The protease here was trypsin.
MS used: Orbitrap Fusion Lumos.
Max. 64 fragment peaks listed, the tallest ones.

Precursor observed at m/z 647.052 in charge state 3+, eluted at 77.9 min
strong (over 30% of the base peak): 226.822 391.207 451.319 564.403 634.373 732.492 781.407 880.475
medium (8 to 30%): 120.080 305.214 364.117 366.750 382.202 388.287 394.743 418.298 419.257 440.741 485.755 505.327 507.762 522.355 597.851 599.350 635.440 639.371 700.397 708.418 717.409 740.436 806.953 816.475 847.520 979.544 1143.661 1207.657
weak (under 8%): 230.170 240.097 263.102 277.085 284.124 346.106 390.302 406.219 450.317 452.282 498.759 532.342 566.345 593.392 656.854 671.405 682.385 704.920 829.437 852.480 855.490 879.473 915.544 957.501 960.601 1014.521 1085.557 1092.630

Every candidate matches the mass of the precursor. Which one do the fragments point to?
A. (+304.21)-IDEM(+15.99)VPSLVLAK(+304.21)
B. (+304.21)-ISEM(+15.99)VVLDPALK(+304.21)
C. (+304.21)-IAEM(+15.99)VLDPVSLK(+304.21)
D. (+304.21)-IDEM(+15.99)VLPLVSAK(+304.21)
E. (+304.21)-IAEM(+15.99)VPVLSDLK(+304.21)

Answer: B

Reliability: 99%
Peaks accounted for: 451.319 y1, 564.403 y2, 635.440 y3, 732.492 y4, 366.750 y4^2, 847.520 y5, 960.601 y6, 418.298 b1, 505.327 b2, 634.373 b3, 781.407 b4, 880.475 b5, 979.544 b6, 1092.630 b7, 1207.657 b8, 717.409 b4-CH4SO, 816.475 b5-CH4SO, 915.544 b6-CH4SO, 1143.661 b8-CH4SO, 390.302 a1, 852.480 a5, 277.085 int EM(+15.99), 284.124 int DPA, 346.106 int SEM(+15.99)-H2O, 364.117 int SEM(+15.99), 305.214 tag ion
Apparently also in the isolation window: (+304.21)-FFTEQGAFDAAK(+304.21), charge 3, m/z 647.35; its peaks: 522.355 y2, 593.392 y3, 599.350 b2, 700.397 b3, 708.418 y4, 829.437 b4, 855.490 y5, 957.501 b5, 1014.521 b6, 1085.557 b7